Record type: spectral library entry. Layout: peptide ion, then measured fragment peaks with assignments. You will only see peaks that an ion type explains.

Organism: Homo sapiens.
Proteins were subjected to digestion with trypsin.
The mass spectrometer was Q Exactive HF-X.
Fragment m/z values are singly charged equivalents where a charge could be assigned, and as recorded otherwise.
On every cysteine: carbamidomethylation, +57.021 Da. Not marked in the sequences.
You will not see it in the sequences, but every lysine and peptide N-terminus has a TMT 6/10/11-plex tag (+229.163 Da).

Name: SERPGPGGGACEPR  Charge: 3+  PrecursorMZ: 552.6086
102.055	6	immonium E
112.087	9	immonium R-NH3
133.043	8	immonium C(cam)
158.093	8	y1-NH3
175.119	31	y1
230.171	12	whole tag
254.162	4	y2-H2O
255.146	24	y2-NH3
269.125	2	int(GPGG)
272.173	100	y2
317.203	3	b1
341.692	3	b4-NH3 2+
446.246	5	b2
450.704	3	y9 2+
504.258	2	b9-NH3 2+
561.249	2	y4
585.321	23	b3-NH3
602.347	6	b3
739.397	5	b5-NH3
746.326	8	y7
803.350	15	y8
900.401	4	y9
1067.583	16	a10
1095.579	11	b10
Estimated probability: 99%

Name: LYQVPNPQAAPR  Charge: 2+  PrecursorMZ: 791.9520
136.076	7	immonium Y
158.093	4	y1-NH3
175.119	16	y1
230.171	100	whole tag
255.146	8	y2-NH3
272.172	5	y2
315.260	10	a1
343.255	16	b1
506.319	8	b2
606.383	4	a3
634.378	19	b3
639.359	3	y6
733.447	14	b4
850.456	8	y8
1077.583	4	y10
Estimated probability: 99%

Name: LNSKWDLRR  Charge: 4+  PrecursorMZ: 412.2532
112.087	5	immonium R-NH3
158.093	3	y1-NH3
159.092	13	immonium W
175.119	37	y1
214.143	11	y3-NH3 2+
222.656	100	y3 2+
230.171	50	whole tag
270.192	4	int(LR)
314.194	7	y2-NH3
315.260	4	a1
343.255	10	b1
427.279	6	y3-NH3
457.298	10	b2
542.306	3	y4-NH3
544.332	3	b3
728.387	3	y5-NH3
873.594	8	a4
901.589	13	b4
1202.697	35	b6
1645.994	14	prec
Estimated probability: 99%